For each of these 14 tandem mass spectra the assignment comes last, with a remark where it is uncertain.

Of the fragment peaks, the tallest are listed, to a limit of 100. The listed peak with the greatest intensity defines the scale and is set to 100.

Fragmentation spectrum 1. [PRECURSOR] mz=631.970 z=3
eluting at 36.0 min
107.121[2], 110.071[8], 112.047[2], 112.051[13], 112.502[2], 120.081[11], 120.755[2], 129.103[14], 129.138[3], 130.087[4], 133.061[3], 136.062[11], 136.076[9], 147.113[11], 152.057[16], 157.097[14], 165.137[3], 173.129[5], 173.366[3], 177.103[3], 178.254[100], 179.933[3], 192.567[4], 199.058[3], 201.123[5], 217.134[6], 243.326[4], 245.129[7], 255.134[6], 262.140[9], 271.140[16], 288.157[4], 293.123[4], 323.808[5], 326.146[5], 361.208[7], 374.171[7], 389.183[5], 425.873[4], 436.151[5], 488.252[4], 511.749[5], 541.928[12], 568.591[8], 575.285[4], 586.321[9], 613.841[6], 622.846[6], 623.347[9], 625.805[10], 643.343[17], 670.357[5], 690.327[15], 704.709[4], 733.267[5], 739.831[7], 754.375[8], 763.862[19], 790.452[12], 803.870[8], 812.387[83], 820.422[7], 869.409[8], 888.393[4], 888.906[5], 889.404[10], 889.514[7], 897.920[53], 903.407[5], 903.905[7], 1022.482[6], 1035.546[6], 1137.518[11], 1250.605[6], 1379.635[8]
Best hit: none found

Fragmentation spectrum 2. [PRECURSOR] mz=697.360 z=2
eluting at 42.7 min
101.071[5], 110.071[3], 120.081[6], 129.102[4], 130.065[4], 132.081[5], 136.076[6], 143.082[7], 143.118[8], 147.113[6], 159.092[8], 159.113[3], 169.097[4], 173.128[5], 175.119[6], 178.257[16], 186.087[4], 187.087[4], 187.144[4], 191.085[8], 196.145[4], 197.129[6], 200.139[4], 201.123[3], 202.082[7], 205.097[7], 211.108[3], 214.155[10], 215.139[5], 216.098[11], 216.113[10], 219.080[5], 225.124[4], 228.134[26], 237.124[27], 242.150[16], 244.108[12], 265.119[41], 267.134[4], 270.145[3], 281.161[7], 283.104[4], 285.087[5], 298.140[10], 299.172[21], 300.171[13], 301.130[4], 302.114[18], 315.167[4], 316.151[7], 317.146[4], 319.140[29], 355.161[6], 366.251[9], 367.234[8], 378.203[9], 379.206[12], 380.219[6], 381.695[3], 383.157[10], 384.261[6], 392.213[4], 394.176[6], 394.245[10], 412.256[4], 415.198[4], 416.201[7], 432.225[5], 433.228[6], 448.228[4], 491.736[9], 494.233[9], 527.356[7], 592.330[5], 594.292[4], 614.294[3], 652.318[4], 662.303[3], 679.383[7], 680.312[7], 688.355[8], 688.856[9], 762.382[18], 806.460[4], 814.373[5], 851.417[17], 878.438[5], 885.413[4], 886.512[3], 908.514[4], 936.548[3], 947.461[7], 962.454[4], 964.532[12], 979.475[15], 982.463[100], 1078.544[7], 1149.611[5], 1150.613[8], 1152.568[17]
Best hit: QLGIPAAEEYFR
Match probability: 99%
Matched peaks: y_1 at 175.119, y_4 at 614.294, y_6 at 814.373, y_7 at 885.413, y_8 at 982.463, y_8 2+ at 491.736, y_10 at 1152.568, b_2 at 242.150, b_3 at 299.172, b_4 at 412.256, b_2-NH3 at 225.124, b_3-H2O at 281.161, b_4-H2O at 394.245, a_1 at 101.071, a_2 at 214.155, a_4 at 384.261, parent-H2O 2+ at 688.355, imm F at 120.081, imm Y at 136.076, parent-H2O 2+ iso1 at 688.856

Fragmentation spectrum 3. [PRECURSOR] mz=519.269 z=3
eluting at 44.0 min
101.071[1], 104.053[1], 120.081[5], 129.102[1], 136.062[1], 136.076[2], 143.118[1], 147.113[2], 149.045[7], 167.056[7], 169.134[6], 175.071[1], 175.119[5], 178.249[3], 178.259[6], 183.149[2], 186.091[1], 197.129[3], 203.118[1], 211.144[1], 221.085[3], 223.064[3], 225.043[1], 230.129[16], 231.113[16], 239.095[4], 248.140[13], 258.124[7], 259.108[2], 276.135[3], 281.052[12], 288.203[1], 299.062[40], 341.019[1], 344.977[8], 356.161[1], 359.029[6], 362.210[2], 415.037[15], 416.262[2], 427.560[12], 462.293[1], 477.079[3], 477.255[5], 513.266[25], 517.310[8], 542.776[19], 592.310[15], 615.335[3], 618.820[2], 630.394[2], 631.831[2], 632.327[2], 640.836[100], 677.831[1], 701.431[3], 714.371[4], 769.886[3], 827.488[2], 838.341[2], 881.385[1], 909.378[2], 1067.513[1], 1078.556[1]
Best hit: QFPVMTEAITQIR plus a sodium ion in place of a proton (+21.982 Da), site not determined
Match probability: 90%
Matched peaks: y_1 at 175.119, y_2 at 288.203, y_3 at 416.262, y_4 at 517.310, y_5 at 630.394, y_6 at 701.431, y_8 2+ at 477.255, y_9 2+ at 542.776, y_10 2+ at 592.310, y_11 2+ at 640.836, y_11 3+ at 427.560, y_12 2+ at 714.371, b_2 at 276.135, y_9-NH3 at 1067.513, y_11-H2O 2+ at 631.831, y_11-NH3 2+ at 632.327, b_2-H2O at 258.124, b_2-NH3 at 259.108, b_3-NH3 at 356.161, b_7-NH3 at 838.341, b_8-NH3 at 909.378, a_1 at 101.071, a_2 at 248.140, parent-H2O 3+ at 513.266, int(PV-CO) at 169.134, int(PV) at 197.129, imm M at 104.053, imm F at 120.081

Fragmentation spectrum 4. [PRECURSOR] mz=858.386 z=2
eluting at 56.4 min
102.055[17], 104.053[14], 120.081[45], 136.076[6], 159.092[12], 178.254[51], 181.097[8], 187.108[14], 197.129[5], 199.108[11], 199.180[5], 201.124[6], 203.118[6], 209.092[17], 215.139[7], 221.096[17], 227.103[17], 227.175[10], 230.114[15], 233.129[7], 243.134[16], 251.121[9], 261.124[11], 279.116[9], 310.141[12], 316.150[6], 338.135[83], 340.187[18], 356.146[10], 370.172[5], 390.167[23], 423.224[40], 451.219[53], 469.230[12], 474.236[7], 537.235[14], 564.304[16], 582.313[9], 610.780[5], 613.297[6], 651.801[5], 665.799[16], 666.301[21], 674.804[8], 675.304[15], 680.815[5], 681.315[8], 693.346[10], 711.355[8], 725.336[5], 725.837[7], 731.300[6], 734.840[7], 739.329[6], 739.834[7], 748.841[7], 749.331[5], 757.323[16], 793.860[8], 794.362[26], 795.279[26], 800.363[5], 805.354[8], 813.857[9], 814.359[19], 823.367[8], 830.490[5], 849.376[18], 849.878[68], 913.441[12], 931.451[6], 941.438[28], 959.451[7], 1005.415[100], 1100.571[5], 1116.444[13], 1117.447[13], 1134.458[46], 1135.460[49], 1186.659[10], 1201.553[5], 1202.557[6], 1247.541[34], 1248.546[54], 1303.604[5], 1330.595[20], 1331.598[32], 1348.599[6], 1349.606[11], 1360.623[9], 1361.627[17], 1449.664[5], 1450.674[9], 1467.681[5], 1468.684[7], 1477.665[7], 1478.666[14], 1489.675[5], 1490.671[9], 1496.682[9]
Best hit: EPELLEPIPYEFMA with a potassium ion in place of a proton (+37.956 Da) (unlocalised)
Match probability: 90%
Matched peaks: y_2 at 221.096, y_6 at 795.279, y_8 at 1005.415, y_9 at 1134.458, y_10 at 1247.541, y_11 at 1360.623, y_12 at 1489.675, b_2 at 227.103, b_3 at 356.146, b_4 at 469.230, b_5 at 582.313, b_6 at 711.355, b_11 at 1348.599, y_9-H2O at 1116.444, b_2-H2O at 209.092, b_3-H2O at 338.135, b_4-H2O at 451.219, b_5-H2O at 564.304, b_6-H2O at 693.346, b_11-H2O at 1330.595, b_12-H2O at 1477.665, a_1 at 102.055, a_2 at 199.108, parent-H2O 2+ at 849.376, parent-NH3 2+ at 849.878, int(LL-CO) at 199.180, int(EL-CO) at 215.139, int(LL) at 227.175, int(PY-CO) at 233.129, int(EL) at 243.134, int(FM-CO) at 251.121, int(PY) at 261.124, int(FM) at 279.116, int(PEL) at 340.187, imm M at 104.053, imm F at 120.081, imm Y at 136.076, y_9-H2O iso1 at 1117.447, y_9 iso1 at 1135.460, b_11-H2O iso1 at 1331.598, y_12 iso1 at 1490.671

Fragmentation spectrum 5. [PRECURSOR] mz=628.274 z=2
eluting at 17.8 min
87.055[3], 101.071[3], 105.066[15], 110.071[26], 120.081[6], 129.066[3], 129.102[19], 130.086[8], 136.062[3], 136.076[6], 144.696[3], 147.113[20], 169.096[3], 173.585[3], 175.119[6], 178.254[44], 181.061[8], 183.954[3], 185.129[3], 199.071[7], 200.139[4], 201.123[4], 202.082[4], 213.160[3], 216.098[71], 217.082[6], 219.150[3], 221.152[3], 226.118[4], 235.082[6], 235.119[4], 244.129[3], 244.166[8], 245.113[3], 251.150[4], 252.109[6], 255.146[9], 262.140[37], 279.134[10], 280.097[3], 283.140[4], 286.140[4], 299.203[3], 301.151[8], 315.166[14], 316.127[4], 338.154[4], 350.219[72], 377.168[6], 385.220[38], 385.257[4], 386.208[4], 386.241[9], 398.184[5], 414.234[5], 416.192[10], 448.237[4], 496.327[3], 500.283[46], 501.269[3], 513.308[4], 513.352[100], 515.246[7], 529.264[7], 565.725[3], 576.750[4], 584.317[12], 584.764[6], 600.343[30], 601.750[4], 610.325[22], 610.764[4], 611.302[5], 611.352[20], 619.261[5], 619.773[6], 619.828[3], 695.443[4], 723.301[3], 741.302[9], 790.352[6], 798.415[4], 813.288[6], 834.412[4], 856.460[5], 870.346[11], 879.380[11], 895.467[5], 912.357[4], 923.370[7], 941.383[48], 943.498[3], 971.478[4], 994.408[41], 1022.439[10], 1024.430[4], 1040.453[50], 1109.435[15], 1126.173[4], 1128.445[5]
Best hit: SQVAELNDDDK with a sodium ion in place of a proton (+21.982 Da); the site is not settled
Match probability: 90%
Matched peaks: y_1 at 147.113, y_2 at 262.140, y_3 at 377.168, y_6 at 741.302, y_7 at 870.346, y_8 at 941.383, y_9 at 1040.453, y_10 2+ at 584.764, b_2 at 216.098, b_3 at 315.166, b_4 at 386.208, b_5 at 515.246, b_8 at 879.380, b_9 at 994.408, b_10 at 1109.435, y_1-H2O at 129.102, y_1-NH3 at 130.086, y_2-H2O at 244.129, y_2-NH3 at 245.113, y_8-H2O at 923.370, y_9-H2O at 1022.439, b_2-NH3 at 199.071, b_6-H2O at 610.325, b_6-NH3 at 611.302, imm N at 87.055, imm Q at 101.071

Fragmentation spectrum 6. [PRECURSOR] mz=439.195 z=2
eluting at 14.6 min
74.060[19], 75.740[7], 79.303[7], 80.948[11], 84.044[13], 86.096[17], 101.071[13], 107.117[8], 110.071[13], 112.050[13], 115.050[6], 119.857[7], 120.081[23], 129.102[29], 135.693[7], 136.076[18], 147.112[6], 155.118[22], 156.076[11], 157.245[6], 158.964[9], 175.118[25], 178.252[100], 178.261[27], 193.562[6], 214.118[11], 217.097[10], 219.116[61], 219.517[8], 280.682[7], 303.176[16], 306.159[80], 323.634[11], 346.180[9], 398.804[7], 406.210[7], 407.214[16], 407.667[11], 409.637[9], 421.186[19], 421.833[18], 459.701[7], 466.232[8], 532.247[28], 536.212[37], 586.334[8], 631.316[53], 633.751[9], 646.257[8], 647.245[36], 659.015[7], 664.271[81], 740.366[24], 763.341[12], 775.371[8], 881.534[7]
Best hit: GGVQDDMR
Match probability: 99%
Matched peaks: y_1 at 175.118, y_2 at 306.159, y_3 at 421.186, y_4 at 536.212, y_5 at 664.271, y_6 at 763.341, b_2 at 115.050, b_3 at 214.118, y_5-H2O at 646.257, y_5-NH3 at 647.245, y_5-H2O 2+ at 323.634, imm Q-NH3 at 84.044, imm Q at 101.071

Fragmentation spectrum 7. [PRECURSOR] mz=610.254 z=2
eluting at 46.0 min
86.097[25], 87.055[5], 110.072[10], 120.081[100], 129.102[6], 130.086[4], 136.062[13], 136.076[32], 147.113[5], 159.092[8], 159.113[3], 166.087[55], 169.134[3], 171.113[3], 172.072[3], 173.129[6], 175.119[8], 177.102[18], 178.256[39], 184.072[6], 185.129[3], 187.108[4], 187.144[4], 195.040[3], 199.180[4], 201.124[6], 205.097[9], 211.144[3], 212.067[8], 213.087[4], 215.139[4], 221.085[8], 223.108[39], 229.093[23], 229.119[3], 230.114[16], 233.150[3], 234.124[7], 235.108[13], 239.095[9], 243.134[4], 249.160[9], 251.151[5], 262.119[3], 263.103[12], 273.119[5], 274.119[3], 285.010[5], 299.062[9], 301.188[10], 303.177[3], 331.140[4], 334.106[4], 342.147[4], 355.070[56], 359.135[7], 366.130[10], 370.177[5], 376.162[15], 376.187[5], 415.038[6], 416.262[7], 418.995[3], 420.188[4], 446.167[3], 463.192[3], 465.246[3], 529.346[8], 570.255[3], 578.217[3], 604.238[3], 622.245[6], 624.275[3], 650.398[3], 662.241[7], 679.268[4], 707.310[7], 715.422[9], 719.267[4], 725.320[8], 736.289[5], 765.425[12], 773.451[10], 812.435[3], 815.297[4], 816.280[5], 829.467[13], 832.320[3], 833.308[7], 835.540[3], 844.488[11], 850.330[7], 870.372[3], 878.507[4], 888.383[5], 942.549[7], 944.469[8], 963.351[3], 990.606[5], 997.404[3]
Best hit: NNFSDTGNFGF
Match probability: 99%
Matched peaks: y_1 at 166.087, y_2 at 223.108, y_3 at 370.177, b_2 at 229.093, b_3 at 376.162, b_4 at 463.192, b_5 at 578.217, b_6 at 679.268, b_7 at 736.289, b_8 at 850.330, b_9 at 997.404, y_2-H2O at 205.097, y_6-H2O at 624.275, b_2-NH3 at 212.067, b_3-NH3 at 359.135, b_4-NH3 at 446.167, b_6-NH3 at 662.241, b_7-NH3 at 719.267, b_8-H2O at 832.320, b_8-NH3 at 833.308, a_1 at 87.055, int(TGN) at 273.119, int(TGNF) at 420.188, imm F at 120.081

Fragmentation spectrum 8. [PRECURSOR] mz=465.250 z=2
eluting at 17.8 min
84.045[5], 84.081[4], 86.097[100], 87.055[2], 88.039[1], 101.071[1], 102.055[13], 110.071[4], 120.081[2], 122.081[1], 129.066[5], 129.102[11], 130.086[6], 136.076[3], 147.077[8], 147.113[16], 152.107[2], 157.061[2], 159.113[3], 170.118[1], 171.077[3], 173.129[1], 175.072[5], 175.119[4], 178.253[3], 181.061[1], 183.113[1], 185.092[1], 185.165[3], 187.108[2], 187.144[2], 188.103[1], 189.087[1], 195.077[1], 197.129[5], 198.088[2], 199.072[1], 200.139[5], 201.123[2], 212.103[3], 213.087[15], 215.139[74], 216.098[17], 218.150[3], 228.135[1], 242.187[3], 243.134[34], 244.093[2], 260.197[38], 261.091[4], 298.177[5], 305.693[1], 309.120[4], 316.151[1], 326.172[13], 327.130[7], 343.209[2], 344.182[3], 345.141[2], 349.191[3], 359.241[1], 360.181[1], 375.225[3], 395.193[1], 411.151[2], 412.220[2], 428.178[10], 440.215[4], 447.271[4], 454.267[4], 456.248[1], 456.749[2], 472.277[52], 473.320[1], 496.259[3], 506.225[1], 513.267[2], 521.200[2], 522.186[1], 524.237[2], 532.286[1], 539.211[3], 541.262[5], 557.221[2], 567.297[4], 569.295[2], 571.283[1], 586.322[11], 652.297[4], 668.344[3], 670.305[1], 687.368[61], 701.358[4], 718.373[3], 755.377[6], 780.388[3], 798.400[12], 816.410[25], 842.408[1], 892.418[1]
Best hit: LETNPDIK
Match probability: 99%
Matched peaks: y_1 at 147.113, y_2 at 260.197, y_3 at 375.225, y_4 at 472.277, y_5 at 586.322, y_6 at 687.368, y_7 at 816.410, b_2 at 243.134, b_3 at 344.182, b_6 at 670.305, y_1-H2O at 129.102, y_1-NH3 at 130.086, y_2-H2O at 242.187, y_4-H2O at 454.267, y_5-NH3 at 569.295, y_7-H2O at 798.400, b_3-H2O at 326.172, b_4-H2O at 440.215, b_6-H2O at 652.297, a_2 at 215.139, parent-H2O 2+ at 456.248, int(PD-CO) at 185.092, int(TN-CO) at 188.103, int(TN-H2O) at 198.088, int(NP) at 212.103, int(PD) at 213.087, int(TN) at 216.098, int(NPD) at 327.130, int(ETN) at 345.141, int(TNPD) at 428.178, imm E-H2O at 84.045, imm K-NH3 at 84.081, imm L/I at 86.097, imm N at 87.055, imm D at 88.039, imm E at 102.055

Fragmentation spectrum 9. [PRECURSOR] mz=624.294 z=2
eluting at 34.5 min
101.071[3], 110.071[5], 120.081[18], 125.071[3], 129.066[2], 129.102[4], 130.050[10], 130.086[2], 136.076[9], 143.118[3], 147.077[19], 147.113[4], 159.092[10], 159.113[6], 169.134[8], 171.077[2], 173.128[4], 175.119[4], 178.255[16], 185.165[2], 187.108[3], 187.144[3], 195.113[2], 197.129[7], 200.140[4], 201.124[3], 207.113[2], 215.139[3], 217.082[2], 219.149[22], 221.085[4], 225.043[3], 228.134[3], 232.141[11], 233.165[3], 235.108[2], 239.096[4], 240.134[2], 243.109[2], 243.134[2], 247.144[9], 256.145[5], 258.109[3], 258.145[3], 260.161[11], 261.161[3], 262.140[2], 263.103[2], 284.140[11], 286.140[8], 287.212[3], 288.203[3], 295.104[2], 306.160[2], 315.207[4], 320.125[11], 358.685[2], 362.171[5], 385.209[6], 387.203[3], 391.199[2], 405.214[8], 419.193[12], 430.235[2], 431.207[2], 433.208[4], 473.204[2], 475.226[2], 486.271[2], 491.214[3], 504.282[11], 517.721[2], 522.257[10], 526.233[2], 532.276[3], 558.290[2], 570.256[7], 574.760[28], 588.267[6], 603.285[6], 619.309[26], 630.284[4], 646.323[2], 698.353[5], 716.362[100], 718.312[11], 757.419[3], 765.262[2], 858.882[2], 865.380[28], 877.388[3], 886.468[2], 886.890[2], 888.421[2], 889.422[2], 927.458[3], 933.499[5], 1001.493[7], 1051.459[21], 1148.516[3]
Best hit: VPWFDQQN(+0.98)GR
Match probability: 95%
Other possibilities: VPWFDQQ(+0.98)NGR 5%
Matched peaks under the best match: y_1 at 175.119, y_2 at 232.141, y_4 at 475.226, y_5 at 603.285, y_6 at 718.312, y_7 at 865.380, y_8 at 1051.459, y_8 2+ at 526.233, y_9 at 1148.516, y_9 2+ at 574.760, b_2 at 197.129, y_8-NH3 2+ at 517.721, a_2 at 169.134, int(PWF) at 431.207, imm Q at 101.071, imm F at 120.081, imm W at 159.092

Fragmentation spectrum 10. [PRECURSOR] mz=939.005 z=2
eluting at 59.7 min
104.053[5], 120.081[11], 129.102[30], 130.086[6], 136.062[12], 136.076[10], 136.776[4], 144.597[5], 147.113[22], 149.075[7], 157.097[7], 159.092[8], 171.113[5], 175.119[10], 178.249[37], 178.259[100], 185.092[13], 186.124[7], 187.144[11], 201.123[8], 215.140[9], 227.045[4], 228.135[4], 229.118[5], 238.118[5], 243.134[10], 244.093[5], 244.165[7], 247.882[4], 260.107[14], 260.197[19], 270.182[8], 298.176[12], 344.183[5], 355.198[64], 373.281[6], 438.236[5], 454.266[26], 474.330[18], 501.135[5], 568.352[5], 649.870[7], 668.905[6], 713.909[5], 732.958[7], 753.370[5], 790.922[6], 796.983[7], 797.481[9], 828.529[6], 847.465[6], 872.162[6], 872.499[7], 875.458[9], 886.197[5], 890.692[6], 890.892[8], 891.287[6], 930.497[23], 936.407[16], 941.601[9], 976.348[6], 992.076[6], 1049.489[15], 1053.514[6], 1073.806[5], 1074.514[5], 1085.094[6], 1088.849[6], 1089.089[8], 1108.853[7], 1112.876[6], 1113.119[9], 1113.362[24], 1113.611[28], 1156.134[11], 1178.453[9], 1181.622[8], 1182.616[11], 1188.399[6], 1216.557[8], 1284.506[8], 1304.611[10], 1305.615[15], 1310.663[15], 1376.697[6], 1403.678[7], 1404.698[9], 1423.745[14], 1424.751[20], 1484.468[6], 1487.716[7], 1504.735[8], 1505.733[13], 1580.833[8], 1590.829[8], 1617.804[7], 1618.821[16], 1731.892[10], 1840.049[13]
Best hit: AALGVLES(+79.97)DLPSAVTLLK
Match probability: 60%
Matched peaks: y_1 at 147.113, y_2 at 260.197, y_3 at 373.281, y_4 at 474.330, y_8 at 828.529, y_9 at 941.601, b_9 at 936.407, b_10 at 1049.489, b_13 at 1304.611, b_14 at 1403.678, b_15 at 1504.735, b_16 at 1617.804, y_1-H2O at 129.102, y_1-NH3 at 130.086, parent-NH3 2+ at 930.497, b_13 iso1 at 1305.615, b_15 iso1 at 1505.733

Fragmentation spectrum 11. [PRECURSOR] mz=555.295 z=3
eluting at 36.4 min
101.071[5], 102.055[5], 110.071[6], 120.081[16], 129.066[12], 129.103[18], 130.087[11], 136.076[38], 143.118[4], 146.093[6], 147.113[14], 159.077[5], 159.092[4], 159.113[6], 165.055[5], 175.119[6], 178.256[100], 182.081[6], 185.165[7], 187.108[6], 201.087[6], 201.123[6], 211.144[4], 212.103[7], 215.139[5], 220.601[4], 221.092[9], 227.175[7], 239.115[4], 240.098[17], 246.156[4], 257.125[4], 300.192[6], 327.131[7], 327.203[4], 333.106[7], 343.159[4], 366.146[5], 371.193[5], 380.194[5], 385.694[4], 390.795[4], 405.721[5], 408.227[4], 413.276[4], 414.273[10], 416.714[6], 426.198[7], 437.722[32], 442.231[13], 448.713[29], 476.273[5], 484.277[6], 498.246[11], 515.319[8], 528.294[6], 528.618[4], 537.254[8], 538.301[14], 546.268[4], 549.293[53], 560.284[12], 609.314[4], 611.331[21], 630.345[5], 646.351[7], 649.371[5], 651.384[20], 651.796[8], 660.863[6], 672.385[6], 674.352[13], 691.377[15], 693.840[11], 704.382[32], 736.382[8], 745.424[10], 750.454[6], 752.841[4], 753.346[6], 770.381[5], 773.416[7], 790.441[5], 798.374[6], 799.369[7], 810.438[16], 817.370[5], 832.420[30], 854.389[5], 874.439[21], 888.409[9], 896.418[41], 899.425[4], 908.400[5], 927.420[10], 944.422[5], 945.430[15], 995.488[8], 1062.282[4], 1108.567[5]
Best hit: QQSVLLVPM(+15.99)DTPGIK plus a sodium ion in place of a proton (+21.982 Da), site not determined
Match probability: 90%
Matched peaks: y_1 at 147.113, y_3 2+ at 159.113, y_4 at 414.273, y_5 at 515.319, y_7 at 799.369, y_8 at 896.418, y_8 2+ at 448.713, y_9 at 995.488, y_9 2+ at 498.246, y_10 at 1108.567, y_11 2+ at 611.331, y_12 2+ at 660.863, y_13 2+ at 704.382, b_2 at 257.125, y_1-H2O at 129.103, y_1-NH3 at 130.087, y_3-NH3 at 300.192, y_8-CH4SO at 832.420, y_8-CH4SO 2+ at 416.714, y_13-CH4SO 2+ at 672.385, b_2-H2O at 239.115, b_2-NH3 at 240.098, b_3-NH3 at 327.131, b_4-NH3 at 426.198, b_5-H2O at 538.301, b_6-H2O at 651.384, b_7-H2O at 750.454, a_1 at 101.071, parent-H2O 3+ at 549.293, int(SVLL) at 413.276

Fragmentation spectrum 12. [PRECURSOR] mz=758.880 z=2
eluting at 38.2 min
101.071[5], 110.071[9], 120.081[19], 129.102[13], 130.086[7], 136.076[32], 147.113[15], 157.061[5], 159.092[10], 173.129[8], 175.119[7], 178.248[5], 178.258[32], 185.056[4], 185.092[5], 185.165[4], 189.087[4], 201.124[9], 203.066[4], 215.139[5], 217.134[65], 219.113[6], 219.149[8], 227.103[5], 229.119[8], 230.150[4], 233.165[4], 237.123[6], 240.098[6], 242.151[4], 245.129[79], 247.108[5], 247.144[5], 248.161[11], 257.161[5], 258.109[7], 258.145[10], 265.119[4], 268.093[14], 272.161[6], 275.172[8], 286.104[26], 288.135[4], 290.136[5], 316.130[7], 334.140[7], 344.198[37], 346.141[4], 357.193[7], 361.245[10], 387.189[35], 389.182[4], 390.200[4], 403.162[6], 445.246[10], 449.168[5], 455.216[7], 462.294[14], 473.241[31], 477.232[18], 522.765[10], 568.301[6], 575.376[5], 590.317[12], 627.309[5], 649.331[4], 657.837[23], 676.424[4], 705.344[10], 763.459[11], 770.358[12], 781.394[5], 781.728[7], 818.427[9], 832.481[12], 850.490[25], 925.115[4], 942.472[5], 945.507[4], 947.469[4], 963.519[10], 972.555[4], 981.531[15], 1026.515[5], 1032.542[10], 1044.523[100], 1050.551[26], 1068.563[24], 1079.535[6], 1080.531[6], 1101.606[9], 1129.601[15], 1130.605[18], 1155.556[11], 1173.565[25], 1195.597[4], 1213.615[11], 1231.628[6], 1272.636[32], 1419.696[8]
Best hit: PFVEPELDISDQK
Match probability: 99%
Matched peaks: y_1 at 147.113, y_2 at 275.172, y_3 at 390.200, y_4 at 477.232, y_5 at 590.317, y_6 at 705.344, y_7 at 818.427, y_8 at 947.469, y_9 at 1044.523, y_9 2+ at 522.765, y_10 at 1173.565, y_11 at 1272.636, y_12 at 1419.696, b_2 at 245.129, b_3 at 344.198, b_4 at 473.241, y_1-H2O at 129.102, y_1-NH3 at 130.086, y_2-H2O at 257.161, y_2-NH3 at 258.145, y_9-H2O at 1026.515, y_10-H2O at 1155.556, a_2 at 217.134, a_4 at 445.246, int(IS-CO) at 173.129, int(SD-H2O) at 185.056, int(IS) at 201.124, int(SD) at 203.066, int(FV-CO) at 219.149, int(EP) at 227.103, int(VE) at 229.119, int(FV) at 247.144, int(VEPE) at 455.216, int(PELDI) at 568.301, imm Q at 101.071, imm F at 120.081

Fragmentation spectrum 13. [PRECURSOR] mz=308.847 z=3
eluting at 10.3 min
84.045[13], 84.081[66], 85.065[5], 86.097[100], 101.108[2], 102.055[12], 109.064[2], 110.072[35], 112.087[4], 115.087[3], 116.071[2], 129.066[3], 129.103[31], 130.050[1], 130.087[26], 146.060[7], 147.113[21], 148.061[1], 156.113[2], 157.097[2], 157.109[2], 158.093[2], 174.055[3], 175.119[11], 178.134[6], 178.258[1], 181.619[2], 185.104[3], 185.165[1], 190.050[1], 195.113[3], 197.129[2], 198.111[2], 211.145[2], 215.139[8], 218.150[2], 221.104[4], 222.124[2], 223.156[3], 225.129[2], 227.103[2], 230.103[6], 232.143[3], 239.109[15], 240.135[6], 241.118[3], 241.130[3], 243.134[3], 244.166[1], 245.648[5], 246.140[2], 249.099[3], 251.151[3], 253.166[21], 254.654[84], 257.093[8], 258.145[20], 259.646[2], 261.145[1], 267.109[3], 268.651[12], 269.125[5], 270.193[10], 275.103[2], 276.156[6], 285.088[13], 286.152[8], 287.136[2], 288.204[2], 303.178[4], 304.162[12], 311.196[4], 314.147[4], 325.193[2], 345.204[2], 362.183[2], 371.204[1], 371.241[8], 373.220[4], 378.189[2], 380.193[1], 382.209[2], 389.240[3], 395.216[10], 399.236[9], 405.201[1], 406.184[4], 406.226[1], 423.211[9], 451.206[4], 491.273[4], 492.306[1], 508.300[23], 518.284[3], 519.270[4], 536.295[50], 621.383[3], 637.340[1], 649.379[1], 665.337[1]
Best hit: IREHLEK
Match probability: 90%
Matched peaks: y_1 at 147.113, y_2 at 276.156, y_3 at 389.240, y_6 2+ at 406.226, b_2 at 270.193, b_3 at 399.236, b_4 at 536.295, b_4 2+ at 268.651, b_5 at 649.379, b_5 2+ at 325.193, y_1-H2O at 129.103, y_1-NH3 at 130.087, y_2-H2O at 258.145, b_2-NH3 at 253.166, b_3-NH3 at 382.209, b_4-H2O at 518.284, b_4-NH3 at 519.270, b_4-H2O 2+ at 259.646, a_3 at 371.241, a_4 at 508.300, a_5 at 621.383, int(LE-CO) at 215.139, int(HL-CO) at 223.156, int(LE) at 243.134, int(EH-H2O) at 249.099, int(HL) at 251.151, int(EH) at 267.109, int(RE) at 286.152, int(EHL-H2O) at 362.183, int(EHL) at 380.193, int(REH-H2O) at 405.201, int(REH) at 423.211, imm E-H2O at 84.045, imm K-NH3 at 84.081, imm L/I at 86.097, imm K at 101.108, imm E at 102.055, imm H at 110.072, imm R-NH3 at 112.087

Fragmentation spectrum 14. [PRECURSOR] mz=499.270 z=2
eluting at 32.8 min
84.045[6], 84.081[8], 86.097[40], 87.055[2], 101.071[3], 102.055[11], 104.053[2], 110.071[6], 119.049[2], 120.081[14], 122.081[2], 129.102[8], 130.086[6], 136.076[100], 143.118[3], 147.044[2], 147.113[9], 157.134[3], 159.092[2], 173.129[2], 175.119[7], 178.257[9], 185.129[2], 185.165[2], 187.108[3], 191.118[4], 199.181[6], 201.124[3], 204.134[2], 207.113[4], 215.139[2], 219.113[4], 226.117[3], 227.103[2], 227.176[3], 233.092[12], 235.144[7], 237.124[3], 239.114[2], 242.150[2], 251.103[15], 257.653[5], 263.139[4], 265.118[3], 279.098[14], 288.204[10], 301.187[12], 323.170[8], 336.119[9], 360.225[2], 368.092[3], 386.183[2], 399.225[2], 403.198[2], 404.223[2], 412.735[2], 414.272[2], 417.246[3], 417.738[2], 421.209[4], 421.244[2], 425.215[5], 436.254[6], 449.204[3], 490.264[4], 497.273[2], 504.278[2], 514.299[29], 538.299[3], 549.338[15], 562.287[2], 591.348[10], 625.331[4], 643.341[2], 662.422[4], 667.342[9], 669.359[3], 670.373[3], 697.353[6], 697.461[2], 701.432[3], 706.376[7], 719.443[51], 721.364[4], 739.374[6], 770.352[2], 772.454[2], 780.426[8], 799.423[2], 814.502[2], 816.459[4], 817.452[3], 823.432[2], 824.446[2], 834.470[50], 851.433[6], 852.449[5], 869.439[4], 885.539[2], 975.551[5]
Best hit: unknown

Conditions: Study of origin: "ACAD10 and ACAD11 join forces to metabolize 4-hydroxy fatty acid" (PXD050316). organism=Homo sapiens. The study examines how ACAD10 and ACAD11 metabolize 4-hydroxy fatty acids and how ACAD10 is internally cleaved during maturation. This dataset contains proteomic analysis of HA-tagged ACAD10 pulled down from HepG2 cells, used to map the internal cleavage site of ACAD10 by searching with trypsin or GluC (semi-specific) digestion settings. Sample details: material: cell lysate affinity pull-down; extract: anti-HA pull-down. The proteins had been digested by trypsin. Instrument: Orbitrap Fusion Lumos; fragmentation: HCD.